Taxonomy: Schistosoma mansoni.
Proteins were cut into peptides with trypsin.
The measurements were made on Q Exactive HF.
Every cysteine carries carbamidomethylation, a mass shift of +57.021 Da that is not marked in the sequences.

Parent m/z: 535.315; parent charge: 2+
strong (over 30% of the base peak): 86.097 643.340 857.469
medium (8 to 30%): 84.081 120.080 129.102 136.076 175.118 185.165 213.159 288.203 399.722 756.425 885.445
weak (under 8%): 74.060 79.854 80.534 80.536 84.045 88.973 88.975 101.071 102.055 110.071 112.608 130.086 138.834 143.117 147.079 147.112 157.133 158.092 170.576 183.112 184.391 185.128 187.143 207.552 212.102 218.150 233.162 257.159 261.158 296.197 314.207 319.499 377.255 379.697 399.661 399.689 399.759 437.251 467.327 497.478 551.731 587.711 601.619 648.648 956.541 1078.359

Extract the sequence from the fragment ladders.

Precursor: m/z 535.315; charge: 2+; neutral mass: 1068.615 Da.

y series (read from the C-terminus; start 19.018, water plus a proton):
y1 175.118: +156.100 = R
y2 288.203: +113.085 = L/I
y? 643.340: +355.137 = a gap (residues unknown)
y? 756.425: +113.085 = L/I
y? 857.469: +101.044 = T
y? 956.541: +99.072 = V
Subtract the last y ion from the whole peptide (MH+): 113.08 = L/I

From the N-terminus, the b series, with one proton (1.007) as its origin:
b2 213.159: +212.152 = possibly L/I + V
b3 314.207: +101.048 = T

That gives LVTL(355.137 Da)LR; these steps do not settle the rest. Each L may be isoleucine.

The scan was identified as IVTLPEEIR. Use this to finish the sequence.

PEE weighs 355.138, for the gap of 355.137.
The whole peptide comes to 1068.618 Da, against 1068.615 measured.

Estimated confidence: 99%
Fragment assignments: 86.10: immonium L/I, 857.47: y7, 643.34: y5, 185.17: a2, 175.12: y1, 756.43: y6, 213.16: b2, 288.20: y2, 296.20: b3-H2O, 956.54: y8, 314.21: b3, 84.05: immonium E-H2O, 102.06: immonium E, 74.06: immonium T, 158.09: y1-NH3